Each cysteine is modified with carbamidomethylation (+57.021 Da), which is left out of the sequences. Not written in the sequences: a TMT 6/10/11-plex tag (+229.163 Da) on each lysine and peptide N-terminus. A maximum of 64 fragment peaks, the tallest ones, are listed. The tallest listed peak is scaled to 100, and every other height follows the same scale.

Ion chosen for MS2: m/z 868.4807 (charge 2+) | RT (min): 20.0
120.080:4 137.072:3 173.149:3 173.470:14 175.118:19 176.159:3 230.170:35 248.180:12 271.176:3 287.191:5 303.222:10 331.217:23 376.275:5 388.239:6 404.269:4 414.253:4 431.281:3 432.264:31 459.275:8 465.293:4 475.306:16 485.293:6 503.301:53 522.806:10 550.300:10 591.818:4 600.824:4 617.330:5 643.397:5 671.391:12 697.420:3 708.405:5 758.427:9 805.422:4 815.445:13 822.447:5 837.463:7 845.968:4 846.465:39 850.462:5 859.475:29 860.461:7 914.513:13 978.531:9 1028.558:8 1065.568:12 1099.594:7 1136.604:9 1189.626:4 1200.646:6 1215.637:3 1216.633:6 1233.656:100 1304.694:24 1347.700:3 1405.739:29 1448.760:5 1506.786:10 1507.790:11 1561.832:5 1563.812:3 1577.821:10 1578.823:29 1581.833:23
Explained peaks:
m/z 175.12: y1
m/z 708.41: y6
m/z 822.45: y7
m/z 978.53: y9
m/z 1065.57: y10
m/z 1136.60: y11
m/z 1233.66: y12
m/z 617.33: y12^2
m/z 1304.69: y13
m/z 1405.74: y14
m/z 331.22: b1
m/z 432.26: b2
m/z 503.30: b3
m/z 671.39: b5
m/z 758.43: b6
m/z 815.45: b7
m/z 914.51: b8
m/z 1028.56: b9
m/z 1099.59: b10
m/z 1200.65: b11
m/z 1347.70: b12
m/z 1448.76: b13
m/z 1561.83: b14
m/z 271.18: y2-NH3
m/z 805.42: y7-NH3
m/z 1215.64: y12-H2O
m/z 1216.63: y12-NH3
m/z 414.25: b2-H2O
m/z 485.29: b3-H2O
m/z 303.22: a1
m/z 404.27: a2
m/z 475.31: a3
m/z 643.40: a5
m/z 859.48: precursor-H2O^2
m/z 120.08: imm(F)
m/z 230.17: cleaved tag
Potential peptides:
1) TTAPASGVNATFTIR (high, 99%)
Chemical formula: C73[13C]4H127N20[15N]O24; Mass error: +0.1 ppm; Share of listed intensity explained: 68%; Backbone bonds with an ion: 14 of 14; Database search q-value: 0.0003; Order not shown by the fragments: none

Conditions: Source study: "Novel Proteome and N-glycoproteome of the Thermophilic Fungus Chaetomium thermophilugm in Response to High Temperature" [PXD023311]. Taxon: Thermochaetoides thermophila. Recorded for this sample: strain: CGMCC 3.17990; material: mycelium; medium: CCM medium; time: 3 days growth; temperature: 30, 50 and 55 °C mixed in one TMT set; fraction: 4. Protease used: trypsin. Instrument = Q Exactive Plus; fragmentation = HCD.